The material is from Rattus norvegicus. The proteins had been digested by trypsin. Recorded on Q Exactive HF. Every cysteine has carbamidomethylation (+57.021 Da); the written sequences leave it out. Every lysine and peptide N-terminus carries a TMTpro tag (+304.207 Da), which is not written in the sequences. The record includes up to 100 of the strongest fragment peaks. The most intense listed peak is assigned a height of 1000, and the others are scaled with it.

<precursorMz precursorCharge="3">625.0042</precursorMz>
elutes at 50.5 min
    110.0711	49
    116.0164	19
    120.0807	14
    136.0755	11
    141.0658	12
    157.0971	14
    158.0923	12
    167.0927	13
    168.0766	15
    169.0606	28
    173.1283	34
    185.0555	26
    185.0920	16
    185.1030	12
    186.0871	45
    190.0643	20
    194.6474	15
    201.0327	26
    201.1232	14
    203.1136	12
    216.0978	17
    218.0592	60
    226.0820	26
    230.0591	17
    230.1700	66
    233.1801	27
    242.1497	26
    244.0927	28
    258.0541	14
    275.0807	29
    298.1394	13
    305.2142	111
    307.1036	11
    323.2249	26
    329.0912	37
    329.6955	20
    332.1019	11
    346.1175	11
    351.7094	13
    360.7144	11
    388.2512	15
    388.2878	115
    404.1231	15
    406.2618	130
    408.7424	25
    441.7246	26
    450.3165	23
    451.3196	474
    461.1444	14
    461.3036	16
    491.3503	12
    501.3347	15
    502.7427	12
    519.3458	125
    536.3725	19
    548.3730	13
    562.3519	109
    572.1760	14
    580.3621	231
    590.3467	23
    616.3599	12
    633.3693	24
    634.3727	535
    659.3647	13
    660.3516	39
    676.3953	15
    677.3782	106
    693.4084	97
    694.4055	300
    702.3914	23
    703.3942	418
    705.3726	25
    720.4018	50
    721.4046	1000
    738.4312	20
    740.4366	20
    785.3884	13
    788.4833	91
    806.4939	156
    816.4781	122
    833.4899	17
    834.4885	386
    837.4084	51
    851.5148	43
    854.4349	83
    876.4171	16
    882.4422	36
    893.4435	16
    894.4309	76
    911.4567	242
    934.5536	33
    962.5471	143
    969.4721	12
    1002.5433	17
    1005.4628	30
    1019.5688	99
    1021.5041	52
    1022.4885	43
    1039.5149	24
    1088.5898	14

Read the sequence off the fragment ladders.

The precursor has m/z 625.0042 and charge 3+, which gives a neutral mass of 1871.991 Da.

y series (read from the C-terminus; start 19.018, water plus a proton):
y1 451.3196: +432.3018 = K(+304.21)
y2 580.3621: +129.0425 = E
y3 694.4055: +114.0434 = N
y4 854.4349: +160.0294 = C(+57.02)
y5 911.4567: +57.0218 = G
y6 1039.5149: +128.0582 = Q
From the last y ion up to MH+: 833.48 = an unassigned stretch

b series, N-terminal residue first, counted from a proton (1.007):
b1 406.2618: +405.2545 = T with the terminal +304.21
b2 519.3458: +113.0840 = L/I
b3 634.3727: +115.0269 = D
b4 721.4046: +87.0319 = S
b5 834.4885: +113.0839 = L/I
b6 962.5471: +128.0586 = Q
b7 1019.5688: +57.0217 = G

Matched to TLDSLQGCNEK, 1871.991 Da calc. Note that the steps do not separate L from I.

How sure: 99%
Assignments: y1 451.32 | y2 580.36 | y3 694.41 | y4 854.43 | y5 911.46 | y6 1039.51 | b1 406.26 | b2 519.35 | b3 634.37 | b4 721.40 | b5 834.49 | b6 962.55 | b7 1019.57 | y2-H2O 562.35 | y3-H2O 676.40 | y3-NH3 677.38 | y4-NH3 837.41 | y5-H2O 893.44 | y5-NH3 894.43 | y6-H2O 1021.50 | y6-NH3 1022.49 | b2-H2O 501.33 | b3-H2O 616.36 | b4-H2O 703.39 | b5-H2O 816.48 | b7-NH3 1002.54 | a2 491.35 | a4 693.41 | a5 806.49 | a6 934.55 | internal QG-CO 158.09 | internal SL-CO 173.13 | internal QG 186.09 | internal GC-CO 190.06 | internal SL 201.12 | internal NE-CO 216.10 | internal GC 218.06 | internal NE-H2O 226.08 | internal LQ 242.15 | internal NE 244.09 | internal CN 275.08 | internal GCN 332.10 | internal QGC 346.12 | internal CNE 404.12 | internal GCNE 461.14 | whole tag 305.21